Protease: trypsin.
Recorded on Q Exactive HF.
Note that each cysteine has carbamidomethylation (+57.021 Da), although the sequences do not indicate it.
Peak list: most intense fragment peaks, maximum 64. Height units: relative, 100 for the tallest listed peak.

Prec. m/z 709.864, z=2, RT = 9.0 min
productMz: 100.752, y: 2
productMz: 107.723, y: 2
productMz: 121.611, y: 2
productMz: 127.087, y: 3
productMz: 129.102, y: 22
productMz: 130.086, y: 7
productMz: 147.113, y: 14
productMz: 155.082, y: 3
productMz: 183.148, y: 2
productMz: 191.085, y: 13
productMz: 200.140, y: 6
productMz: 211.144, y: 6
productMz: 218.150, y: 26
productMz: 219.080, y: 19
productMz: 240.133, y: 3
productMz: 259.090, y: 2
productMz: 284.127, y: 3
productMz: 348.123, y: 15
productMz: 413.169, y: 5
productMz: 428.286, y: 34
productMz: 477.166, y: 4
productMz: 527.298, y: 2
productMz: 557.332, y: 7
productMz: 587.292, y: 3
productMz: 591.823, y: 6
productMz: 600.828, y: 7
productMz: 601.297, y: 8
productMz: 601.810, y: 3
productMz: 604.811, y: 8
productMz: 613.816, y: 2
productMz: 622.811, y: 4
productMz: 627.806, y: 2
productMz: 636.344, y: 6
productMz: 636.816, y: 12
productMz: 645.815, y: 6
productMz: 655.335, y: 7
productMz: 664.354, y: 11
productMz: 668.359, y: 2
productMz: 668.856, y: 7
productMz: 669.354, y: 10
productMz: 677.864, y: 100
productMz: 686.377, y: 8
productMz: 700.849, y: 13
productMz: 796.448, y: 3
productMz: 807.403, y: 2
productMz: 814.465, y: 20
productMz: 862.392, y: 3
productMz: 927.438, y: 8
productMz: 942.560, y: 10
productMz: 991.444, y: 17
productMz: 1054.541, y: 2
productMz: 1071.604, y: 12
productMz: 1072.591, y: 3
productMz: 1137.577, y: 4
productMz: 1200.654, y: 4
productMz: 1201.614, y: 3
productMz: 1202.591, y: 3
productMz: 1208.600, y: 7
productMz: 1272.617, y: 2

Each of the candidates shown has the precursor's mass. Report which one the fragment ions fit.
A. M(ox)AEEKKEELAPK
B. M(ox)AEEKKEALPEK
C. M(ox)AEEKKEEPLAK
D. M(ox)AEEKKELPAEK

The answer is C, M(ox)AEEKKEEPLAK.

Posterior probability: 0.99
Explained peaks:
147.113  y1
218.150  y2
428.286  y4
557.332  y5
686.377  y6
814.465  y7
942.560  y8
1071.604  y9
1200.654  y10
600.828  y10^2
636.344  y11^2
219.080  b2
348.123  b3
477.166  b4
862.392  b7
991.444  b8
601.297  b10^2
1272.617  b11
636.816  b11^2
129.102  y1-H2O
130.086  y1-NH3
200.140  y2-H2O
668.359  y6-H2O
669.354  y6-NH3
796.448  y7-H2O
527.298  y9-H2O^2
591.823  y10-H2O^2
155.082  b2-CH4SO
284.127  b3-CH4SO
413.169  b4-CH4SO
927.438  b8-CH4SO
1137.577  b10-CH4SO
627.806  b11-H2O^2
191.085  a2
677.864  precursor-CH4SO^2
700.849  precursor-H2O^2
183.148  internal PL-CO
211.144  internal PL
259.090  internal EE